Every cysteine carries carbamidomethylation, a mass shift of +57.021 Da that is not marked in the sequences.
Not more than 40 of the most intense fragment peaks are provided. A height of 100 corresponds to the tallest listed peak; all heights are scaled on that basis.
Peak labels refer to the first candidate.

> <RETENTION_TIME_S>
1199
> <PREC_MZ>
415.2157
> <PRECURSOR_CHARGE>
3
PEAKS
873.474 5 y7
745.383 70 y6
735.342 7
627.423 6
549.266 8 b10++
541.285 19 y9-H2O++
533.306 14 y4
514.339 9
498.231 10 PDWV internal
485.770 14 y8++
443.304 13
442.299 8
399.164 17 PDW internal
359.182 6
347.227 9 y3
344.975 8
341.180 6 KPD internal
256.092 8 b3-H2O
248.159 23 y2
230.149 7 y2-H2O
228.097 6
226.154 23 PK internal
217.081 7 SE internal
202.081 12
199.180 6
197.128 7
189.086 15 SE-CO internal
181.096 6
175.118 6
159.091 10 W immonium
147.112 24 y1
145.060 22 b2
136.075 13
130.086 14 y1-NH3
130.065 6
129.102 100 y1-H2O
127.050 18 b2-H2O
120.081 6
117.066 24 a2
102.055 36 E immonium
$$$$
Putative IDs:
* GSEPKPDWVTK - 0.99
Error: +0.7 ppm; Share of listed intensity explained: 80%; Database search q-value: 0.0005; Order not fixed by the main ion series: G1-S2, P6-D7

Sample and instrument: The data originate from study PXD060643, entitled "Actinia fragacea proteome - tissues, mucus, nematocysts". Sample species: Actinia fragacea. The protease here was trypsin. Instrument of acquisition: Q Exactive HF.